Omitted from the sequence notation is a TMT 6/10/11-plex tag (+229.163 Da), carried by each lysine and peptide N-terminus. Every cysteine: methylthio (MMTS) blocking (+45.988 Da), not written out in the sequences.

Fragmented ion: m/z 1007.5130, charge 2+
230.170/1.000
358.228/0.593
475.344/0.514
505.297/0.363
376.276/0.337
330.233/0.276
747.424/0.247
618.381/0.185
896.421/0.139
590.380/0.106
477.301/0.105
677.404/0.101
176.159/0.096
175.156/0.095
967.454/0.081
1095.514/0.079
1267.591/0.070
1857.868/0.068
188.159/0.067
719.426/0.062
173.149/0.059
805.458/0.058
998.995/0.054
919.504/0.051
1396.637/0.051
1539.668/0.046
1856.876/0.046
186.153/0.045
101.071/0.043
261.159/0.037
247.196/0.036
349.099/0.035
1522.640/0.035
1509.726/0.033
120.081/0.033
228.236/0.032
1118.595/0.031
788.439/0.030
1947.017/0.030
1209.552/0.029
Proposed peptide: QFLECAQNQSDVK
Est. probability: 99%
Alternative assignments: none
Calculated monoisotopic mass: 2013.0065 Da
Error: +2.4 ppm
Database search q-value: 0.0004
Observed mass: 2013.011 Da
Annotated peaks:
* 376.276 = y1
* 475.344 = y2
* 677.404 = y4
* 805.458 = y5
* 919.504 = y6
* 1118.595 = y8
* 1267.591 = y9
* 1396.637 = y10
* 1509.726 = y11
* 358.228 = b1
* 505.297 = b2
* 618.381 = b3
* 747.424 = b4
* 896.421 = b5
* 967.454 = b6
* 1095.514 = b7
* 1209.552 = b8
* 1539.668 = b11
* 788.439 = y5-NH3
* 1522.640 = b11-NH3
* 330.233 = a1
* 477.301 = a2
* 719.426 = a4
* 998.995 = precursor-NH3++
* 261.159 = internal-FL
* 349.099 = internal-CAQ
* 101.071 = imm(Q)
* 120.081 = imm(F)
* 230.170 = intact tag

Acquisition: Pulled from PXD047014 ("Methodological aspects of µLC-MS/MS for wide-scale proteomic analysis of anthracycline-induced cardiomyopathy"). Sample from Oryctolagus cuniculus. Sample conditions: strain: New Zealand White; material: left ventricular myocardium; tmt channels: daunorubicin-treated and saline control, 3 animals each. Proteins were proteolysed with trypsin. The instrument was Q Exactive, and the fragmentation method was HCD.